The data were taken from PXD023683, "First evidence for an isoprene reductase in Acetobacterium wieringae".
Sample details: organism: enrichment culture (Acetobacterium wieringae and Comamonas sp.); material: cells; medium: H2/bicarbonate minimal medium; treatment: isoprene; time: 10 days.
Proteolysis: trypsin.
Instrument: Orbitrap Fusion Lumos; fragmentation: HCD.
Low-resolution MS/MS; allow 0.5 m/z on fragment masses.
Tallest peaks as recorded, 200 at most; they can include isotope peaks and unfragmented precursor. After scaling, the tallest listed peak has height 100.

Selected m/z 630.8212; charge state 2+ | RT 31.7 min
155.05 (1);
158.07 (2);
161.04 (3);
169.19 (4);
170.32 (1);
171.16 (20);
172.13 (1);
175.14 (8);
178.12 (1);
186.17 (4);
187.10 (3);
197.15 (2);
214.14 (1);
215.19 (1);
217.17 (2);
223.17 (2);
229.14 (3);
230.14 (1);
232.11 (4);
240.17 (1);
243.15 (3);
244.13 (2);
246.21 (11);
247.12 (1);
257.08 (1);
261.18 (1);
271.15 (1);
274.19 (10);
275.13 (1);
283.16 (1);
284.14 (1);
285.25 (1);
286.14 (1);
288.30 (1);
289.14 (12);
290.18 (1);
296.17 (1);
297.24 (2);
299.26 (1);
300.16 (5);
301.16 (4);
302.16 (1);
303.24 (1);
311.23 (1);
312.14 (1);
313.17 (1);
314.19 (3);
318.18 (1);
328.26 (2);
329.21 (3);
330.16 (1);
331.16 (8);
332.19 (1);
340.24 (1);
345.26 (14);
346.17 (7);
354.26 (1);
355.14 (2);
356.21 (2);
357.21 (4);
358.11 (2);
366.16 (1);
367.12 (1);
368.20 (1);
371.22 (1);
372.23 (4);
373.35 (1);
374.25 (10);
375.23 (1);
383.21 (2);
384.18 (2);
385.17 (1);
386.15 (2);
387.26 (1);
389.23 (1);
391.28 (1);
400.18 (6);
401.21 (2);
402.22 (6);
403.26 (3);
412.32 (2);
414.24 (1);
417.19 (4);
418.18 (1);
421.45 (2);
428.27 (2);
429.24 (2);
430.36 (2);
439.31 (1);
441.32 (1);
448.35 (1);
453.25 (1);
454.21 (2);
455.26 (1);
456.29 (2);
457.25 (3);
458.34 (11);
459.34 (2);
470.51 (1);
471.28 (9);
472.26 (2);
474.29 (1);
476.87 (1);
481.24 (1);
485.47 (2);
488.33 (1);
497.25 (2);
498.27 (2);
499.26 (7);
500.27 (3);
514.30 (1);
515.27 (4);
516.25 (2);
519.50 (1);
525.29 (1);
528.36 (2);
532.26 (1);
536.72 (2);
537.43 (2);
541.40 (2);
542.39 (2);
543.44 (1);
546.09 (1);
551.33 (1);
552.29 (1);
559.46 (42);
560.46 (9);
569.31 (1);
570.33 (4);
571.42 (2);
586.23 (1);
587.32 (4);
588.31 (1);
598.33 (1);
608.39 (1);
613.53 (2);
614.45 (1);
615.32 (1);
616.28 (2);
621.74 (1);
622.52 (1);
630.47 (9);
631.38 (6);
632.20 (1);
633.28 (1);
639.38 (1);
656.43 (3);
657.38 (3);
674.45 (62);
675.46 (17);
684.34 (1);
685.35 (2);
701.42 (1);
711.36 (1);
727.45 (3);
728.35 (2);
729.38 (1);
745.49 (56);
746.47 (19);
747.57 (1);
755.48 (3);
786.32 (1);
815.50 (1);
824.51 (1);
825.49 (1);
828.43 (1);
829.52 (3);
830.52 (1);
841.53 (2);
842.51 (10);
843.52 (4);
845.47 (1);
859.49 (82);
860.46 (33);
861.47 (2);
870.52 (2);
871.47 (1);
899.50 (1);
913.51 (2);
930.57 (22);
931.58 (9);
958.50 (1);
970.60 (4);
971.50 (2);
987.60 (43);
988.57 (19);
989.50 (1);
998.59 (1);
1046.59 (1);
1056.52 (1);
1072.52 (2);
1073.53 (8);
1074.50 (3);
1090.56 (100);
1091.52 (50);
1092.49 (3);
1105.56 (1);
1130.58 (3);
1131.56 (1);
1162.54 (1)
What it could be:
1) GICGANADTIVAR 0.99
Modified residues: none
Elemental formula: C51H89N17O18S
Intensity explained: 71%
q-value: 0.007
Neutral mass: 1259.628 Da
Interpreted peaks: 171.16 = b2; 175.14 = y1; 229.14 = y2-NH3; 246.21 = y2 or a3; 274.19 = b3; 331.16 = b4; 345.26 = y3; 374.25 = a5; 384.18 = b5-H2O; 402.22 = b5; 458.34 = y4; 459.34 = y4 isotope; 499.26 = b6-NH3; 500.27 = b6-NH3 isotope; 542.39 = y5-NH3; 543.44 = y5-NH3 isotope; 559.46 = y5; 560.46 = y5 isotope; 570.33 = b7-NH3; 587.32 = b7; 588.31 = b7 isotope; 656.43 = y6-H2O; 674.45 = y6; 675.46 = y6 isotope; 727.45 = y7-H2O; 745.49 = y7; 746.47 = y7 isotope; 842.51 = y8-NH3; 843.52 = y8-NH3 isotope; 859.49 = y8; 860.46 = y8 isotope; 913.51 = y9-NH3; 930.57 = y9; 931.58 = y9 isotope; 970.60 = y10-NH3; 971.50 = y10-NH3 isotope; 987.60 = y10; 988.57 = y10 isotope; 1073.53 = y11-NH3; 1074.50 = y11-NH3 isotope; 1090.56 = y11; 1091.52 = y11 isotope